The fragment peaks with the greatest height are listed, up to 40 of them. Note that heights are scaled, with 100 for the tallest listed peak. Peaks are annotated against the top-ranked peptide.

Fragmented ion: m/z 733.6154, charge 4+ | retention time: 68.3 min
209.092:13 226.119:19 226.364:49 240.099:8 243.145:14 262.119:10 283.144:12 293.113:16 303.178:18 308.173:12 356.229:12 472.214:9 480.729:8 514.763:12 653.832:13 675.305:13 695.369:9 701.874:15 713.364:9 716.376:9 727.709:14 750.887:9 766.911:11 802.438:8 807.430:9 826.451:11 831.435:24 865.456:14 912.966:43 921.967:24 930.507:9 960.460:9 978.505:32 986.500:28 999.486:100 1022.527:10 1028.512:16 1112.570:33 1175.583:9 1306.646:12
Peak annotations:
y2 +QR: 303.178
y5 +NEE: 675.305
y8 +PNL: 999.486
y9 +L: 1112.570
y10 +H[+57.0215]: 1306.646
y10++: 653.832
y12++ +IL: 766.911
y13++ +E: 831.435
y14++ +Y: 912.966
y15++ +F: 986.500
b2 +FN: 262.119
b8: 960.460
b8++: 480.729
b8-NH3++: 472.214
internal-NK: 243.145
internal-YE: 293.113
internal-LH[+57.0215]: 308.173
Best match: FNKEQQNAFYEILH[+57.0215]LPNLNEEQR
ID confidence: 40%
Lower-ranked matches: anything else (60%)
Measured neutral mass: 2930.432 Da

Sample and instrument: Biological source: Homo sapiens. Experimental condition: strain: MCF7; material: cells; extract: pan-14-3-3 immunoprecipitation. Enzyme used for proteolysis: trypsin. Setup: Orbitrap Exploris 480, HCD.